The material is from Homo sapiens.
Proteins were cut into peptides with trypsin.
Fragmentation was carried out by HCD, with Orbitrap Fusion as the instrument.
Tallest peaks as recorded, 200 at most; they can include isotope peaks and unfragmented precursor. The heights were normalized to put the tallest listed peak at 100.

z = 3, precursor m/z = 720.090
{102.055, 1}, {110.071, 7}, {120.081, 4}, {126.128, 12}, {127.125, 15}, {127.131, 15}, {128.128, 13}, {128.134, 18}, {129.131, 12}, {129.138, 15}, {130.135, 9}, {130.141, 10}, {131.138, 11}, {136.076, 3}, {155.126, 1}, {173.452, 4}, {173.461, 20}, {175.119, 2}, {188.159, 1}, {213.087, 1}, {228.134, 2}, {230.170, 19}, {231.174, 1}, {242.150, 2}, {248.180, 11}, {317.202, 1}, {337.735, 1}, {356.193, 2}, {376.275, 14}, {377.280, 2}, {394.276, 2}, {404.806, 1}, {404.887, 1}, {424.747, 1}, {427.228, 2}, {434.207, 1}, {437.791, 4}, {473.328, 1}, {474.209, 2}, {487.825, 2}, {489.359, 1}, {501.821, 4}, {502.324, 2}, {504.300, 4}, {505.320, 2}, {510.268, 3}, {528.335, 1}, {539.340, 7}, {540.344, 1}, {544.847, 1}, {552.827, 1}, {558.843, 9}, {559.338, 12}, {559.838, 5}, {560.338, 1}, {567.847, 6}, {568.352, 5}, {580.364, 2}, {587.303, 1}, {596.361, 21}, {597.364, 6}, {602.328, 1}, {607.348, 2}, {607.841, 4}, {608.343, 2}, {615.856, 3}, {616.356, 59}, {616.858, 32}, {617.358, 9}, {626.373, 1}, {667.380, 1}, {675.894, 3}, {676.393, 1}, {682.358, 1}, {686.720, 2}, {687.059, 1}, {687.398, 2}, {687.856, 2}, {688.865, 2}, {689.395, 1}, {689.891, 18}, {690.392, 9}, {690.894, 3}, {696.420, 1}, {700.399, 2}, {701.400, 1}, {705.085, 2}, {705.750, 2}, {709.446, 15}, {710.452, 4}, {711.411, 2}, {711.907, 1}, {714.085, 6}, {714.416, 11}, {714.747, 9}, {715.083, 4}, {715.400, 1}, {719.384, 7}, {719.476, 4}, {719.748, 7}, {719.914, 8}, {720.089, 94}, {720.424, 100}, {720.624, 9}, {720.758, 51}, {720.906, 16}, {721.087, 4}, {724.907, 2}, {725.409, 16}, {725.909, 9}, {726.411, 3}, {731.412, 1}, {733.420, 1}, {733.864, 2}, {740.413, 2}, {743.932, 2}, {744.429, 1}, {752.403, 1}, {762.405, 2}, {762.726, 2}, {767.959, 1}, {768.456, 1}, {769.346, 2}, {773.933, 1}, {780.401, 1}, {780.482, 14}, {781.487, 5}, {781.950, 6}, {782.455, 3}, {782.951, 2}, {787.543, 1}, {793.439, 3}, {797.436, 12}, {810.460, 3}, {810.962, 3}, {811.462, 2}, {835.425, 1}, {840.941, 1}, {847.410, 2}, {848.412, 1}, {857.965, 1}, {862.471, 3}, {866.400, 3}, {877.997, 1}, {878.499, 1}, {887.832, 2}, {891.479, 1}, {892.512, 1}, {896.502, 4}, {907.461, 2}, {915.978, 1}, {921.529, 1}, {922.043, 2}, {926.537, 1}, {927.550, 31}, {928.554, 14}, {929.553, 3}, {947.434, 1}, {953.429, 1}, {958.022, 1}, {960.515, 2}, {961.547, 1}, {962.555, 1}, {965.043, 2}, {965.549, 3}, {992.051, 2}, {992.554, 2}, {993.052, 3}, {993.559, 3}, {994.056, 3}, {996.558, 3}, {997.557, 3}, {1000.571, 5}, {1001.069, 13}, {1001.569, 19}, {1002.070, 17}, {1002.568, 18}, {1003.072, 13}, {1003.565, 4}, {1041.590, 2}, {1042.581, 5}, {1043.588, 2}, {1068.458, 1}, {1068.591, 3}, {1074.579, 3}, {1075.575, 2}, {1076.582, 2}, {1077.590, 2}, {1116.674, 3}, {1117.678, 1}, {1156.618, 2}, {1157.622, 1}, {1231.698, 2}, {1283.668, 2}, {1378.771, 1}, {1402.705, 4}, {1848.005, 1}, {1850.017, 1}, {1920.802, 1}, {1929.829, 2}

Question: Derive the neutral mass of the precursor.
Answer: The m/z less the proton mass (1.00728), all multiplied by 3, is 2157.248 Da.

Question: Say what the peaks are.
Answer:
376.275  y1
539.340  y2
596.361  y3
709.446  y4
780.482  y5
927.550  y6
1042.581  y7
1156.618  y8
921.529  y12++
317.202  b1
337.735  b2++
787.543  b3
394.276  b3++
437.791  b4++
501.821  b5++
1116.674  b6
558.843  b6++
1231.698  b7
616.356  b7++
1378.771  b8
689.891  b8++
725.409  b9++
781.950  b10++
810.460  b11++
607.348  b7-H2O++
607.841  b7-NH3++
714.085  precursor-H2O+++
714.416  precursor-NH3+++
720.089  precursor+++
242.150  internal-ALG
120.081  imm(F)
136.076  imm(Y)
230.170  whole tag
126.128  reporter
127.125  reporter
127.131  reporter
128.128  reporter
128.134  reporter
129.131  reporter
129.138  reporter
130.135  reporter
130.141  reporter
131.138  reporter
231.174  whole tag isotope
377.280  y1 isotope
502.324  b5++ isotope
540.344  y2 isotope
597.364  y3 isotope
608.343  b7-NH3++ isotope
616.858  b7++ isotope
617.358  b7++ 2nd isotope
690.392  b8++ isotope
690.894  b8++ 2nd isotope
710.452  y4 isotope
714.747  precursor-NH3+++ isotope
715.083  precursor-NH3+++ 2nd isotope
720.424  precursor+++ isotope
720.758  precursor+++ 2nd isotope
721.087  precursor+++ 3rd isotope
725.909  b9++ isotope
726.411  b9++ 2nd isotope
781.487  y5 isotope
782.455  b10++ isotope
782.951  b10++ 2nd isotope
810.962  b11++ isotope
811.462  b11++ 2nd isotope
928.554  y6 isotope
929.553  y6 2nd isotope
1043.588  y7 isotope
1117.678  b6 isotope
1157.622  y8 isotope

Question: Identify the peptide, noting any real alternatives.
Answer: (tmt)-SK(tmt)LSQNN(deam)FALGYK(tmt)
Assignment confidence: high, 98%
Alternative assignments: n/a

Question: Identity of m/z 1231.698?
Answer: The peak at m/z 1231.698 is assigned to b7, which represents the first 7 residues (SKLSQNN), charge 1+.

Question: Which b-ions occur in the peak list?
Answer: b1, b2, b3, b4, b5, b6, b7, b8, b9, b10 and b11.

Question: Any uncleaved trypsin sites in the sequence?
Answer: n = 1; after K2.

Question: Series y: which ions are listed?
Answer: y1, y2, y3, y4, y5, y6, y7, y8 and y12.